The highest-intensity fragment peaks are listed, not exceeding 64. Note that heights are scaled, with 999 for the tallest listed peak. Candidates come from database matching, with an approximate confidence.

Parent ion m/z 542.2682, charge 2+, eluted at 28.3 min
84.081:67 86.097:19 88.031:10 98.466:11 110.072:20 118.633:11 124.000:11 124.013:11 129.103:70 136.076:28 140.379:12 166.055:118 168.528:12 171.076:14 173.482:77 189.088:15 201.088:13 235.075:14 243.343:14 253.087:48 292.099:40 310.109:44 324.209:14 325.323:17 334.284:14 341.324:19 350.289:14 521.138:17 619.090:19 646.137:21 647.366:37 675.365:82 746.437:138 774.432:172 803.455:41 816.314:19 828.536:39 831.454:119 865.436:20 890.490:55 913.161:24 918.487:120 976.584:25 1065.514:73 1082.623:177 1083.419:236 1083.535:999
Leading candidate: YLRGGAGVGSM[Oxidation] 90%
PTMs: oxidation on M11
Formula: C45H74N14O15S
Theoretical neutral mass: 1082.5179 Da
Precursor mass error: +3.7 ppm
Intensity explained: 65%
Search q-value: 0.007
Protein's organism: Homo sapiens
Precursor neutral mass: 1082.522 Da
Assignments:
  166.06 y1
  253.09 y2
  310.11 y3
  675.37 b7
  774.43 b8
  831.45 b9
  918.49 b10
  189.09 y2-CH4SO
  235.08 y2-H2O
  292.10 y3-H2O
  647.37 a7
  746.44 a8
  803.46 a9
  890.49 a10
  1083.54 precursor
  86.10 imm. L/I
  136.08 imm. Y

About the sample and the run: Organism(s): Homo sapiens. Sample details: run type: fraction series; strain: SK-N-MC expressing HLA-A*02:01; material: cells; health: Ewing sarcoma; treatment: untreated; extract: HLA class I peptides (bb7.2 immunoprecipitation); fraction: 4. No protease was used to prepare these peptides. Instrument = Orbitrap Fusion.